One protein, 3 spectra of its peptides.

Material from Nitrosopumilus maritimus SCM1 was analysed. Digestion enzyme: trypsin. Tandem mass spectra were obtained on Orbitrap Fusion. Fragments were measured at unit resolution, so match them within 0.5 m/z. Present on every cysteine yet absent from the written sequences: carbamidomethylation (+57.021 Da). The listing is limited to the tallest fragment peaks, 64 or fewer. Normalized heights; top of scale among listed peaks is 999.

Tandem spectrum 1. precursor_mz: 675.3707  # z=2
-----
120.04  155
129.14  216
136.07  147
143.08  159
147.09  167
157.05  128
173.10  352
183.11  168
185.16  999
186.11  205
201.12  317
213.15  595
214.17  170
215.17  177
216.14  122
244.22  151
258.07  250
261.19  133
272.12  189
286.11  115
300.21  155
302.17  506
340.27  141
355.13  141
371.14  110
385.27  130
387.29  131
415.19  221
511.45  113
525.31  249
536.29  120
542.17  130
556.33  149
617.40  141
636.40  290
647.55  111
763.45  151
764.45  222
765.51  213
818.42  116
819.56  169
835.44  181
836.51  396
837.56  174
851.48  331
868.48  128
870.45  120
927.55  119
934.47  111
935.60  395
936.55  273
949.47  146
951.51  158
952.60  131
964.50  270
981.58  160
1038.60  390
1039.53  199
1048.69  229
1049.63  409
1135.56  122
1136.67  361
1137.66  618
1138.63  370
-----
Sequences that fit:
* TAEIVAEGAIFTK	0.99
Labelled peaks: y1 (147.09), y6 (636.40), y8 (836.51), y9 (935.60), y10 (1048.69), b2 (173.10), b3 (302.17), b4 (415.19), y1-H2O (129.14), a4 (387.29), a10 (927.55), imm. F (120.04), y8 M+1 (837.56), y9 M+1 (936.55)

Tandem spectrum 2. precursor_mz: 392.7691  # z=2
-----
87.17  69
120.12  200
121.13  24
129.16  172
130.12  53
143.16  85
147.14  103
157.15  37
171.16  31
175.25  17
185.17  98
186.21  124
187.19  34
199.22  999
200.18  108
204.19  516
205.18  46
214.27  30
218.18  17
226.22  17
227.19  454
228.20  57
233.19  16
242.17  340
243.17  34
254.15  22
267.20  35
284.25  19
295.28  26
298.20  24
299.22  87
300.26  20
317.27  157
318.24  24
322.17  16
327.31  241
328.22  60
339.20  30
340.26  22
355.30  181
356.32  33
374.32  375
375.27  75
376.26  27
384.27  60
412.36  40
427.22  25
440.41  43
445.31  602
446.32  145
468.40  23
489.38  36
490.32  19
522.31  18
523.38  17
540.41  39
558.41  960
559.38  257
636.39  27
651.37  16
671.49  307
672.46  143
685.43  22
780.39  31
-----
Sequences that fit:
* ILIAGIGK	0.99
Labelled peaks: y1 (147.14), y2 (204.19), y3 (317.27), y4 (374.32), y5 (445.31), y6 (558.41), y7 (671.49), b2 (227.19), b3 (340.26), b5 (468.40), y1-H2O (129.16), y2-H2O (186.21), y3-H2O (299.22), y6-H2O (540.41), a2 (199.22), a5 (440.41), y4 M+1 (375.27), y5 M+1 (446.32), y6 M+1 (559.38), y7 M+1 (672.46)

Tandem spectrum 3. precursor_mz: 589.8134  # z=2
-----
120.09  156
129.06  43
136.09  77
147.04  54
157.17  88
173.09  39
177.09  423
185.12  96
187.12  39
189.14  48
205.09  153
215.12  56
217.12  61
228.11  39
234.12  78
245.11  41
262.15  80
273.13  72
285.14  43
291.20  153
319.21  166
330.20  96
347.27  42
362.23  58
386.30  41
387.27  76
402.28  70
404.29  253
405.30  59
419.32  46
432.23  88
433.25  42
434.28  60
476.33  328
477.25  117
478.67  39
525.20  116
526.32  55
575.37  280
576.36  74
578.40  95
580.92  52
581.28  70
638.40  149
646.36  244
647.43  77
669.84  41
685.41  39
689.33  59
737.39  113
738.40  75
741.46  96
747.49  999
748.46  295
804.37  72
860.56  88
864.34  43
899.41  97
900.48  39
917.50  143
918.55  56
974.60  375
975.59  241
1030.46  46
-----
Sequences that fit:
* GFGGITAVGQGSK	0.99
Labelled peaks: y1 (147.04), y3 (291.20), y4 (419.32), y5 (476.33), y6 (575.37), y7 (646.36), y8 (747.49), y9 (860.56), y10 (917.50), y11 (974.60), b2 (205.09), b3 (262.15), b4 (319.21), b5 (432.23), y1-H2O (129.06), y2-NH3 (217.12), y3-H2O (273.13), y4-NH3 (402.28), b2-H2O (187.12), b8-H2O (685.41), a2 (177.09), a5 (404.29), parent-H2O++ (580.92), imm. F (120.09), y5 M+1 (477.25), y7 M+1 (647.43), y8 M+1 (748.46), y10 M+1 (918.55), y11 M+1 (975.59)

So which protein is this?
Probable cytosol aminopeptidase (pepA, A9A408).

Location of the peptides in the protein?
ILIAGIGK (68-75), TAEIVAEGAIFTK (163-175), GFGGITAVGQGSK (216-228).

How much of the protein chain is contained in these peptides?
34 of its 488 residues (7%).